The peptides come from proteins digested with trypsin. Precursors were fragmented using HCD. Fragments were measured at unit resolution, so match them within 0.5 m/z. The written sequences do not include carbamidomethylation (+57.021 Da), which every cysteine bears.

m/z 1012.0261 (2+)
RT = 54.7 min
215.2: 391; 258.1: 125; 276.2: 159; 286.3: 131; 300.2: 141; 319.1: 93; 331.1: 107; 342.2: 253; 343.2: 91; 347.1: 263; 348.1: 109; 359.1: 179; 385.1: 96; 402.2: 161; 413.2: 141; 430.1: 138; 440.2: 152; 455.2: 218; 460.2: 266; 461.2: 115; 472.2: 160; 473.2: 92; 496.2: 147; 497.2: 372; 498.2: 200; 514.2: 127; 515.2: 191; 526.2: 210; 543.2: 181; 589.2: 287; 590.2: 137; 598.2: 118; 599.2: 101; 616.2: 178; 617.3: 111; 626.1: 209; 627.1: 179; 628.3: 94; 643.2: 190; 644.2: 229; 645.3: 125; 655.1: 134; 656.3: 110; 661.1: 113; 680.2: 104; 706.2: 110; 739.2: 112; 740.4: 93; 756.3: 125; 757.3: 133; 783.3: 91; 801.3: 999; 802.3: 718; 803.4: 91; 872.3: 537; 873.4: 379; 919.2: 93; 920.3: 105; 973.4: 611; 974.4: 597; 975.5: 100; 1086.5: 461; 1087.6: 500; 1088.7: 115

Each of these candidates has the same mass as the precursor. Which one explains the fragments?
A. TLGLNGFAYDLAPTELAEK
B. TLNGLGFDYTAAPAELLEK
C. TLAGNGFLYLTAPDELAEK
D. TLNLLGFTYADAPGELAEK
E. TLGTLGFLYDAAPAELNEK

Answer: C

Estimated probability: 99%
What each peak is: 801.3 y(7) | 973.4 y(9) | 872.3 y(8) | 1086.5 y(10) | 215.2 b(2) | 873.4 y(8) 13C | 497.2 b(6)-17 | 589.2 y(5) | 460.2 y(4) | 347.1 y(3) | 644.2 b(7)-17 | 643.2 b(7)-18 | 276.2 y(2) | 440.2 b(5)-17 | 496.2 b(6)-18 | 590.2 y(5) 13C | 757.3 b(8)-17 | 514.2 b(6) | 258.1 a(3) | 756.3 b(8)-18 | 645.3 b(7)-17 13C | 661.1 b(7)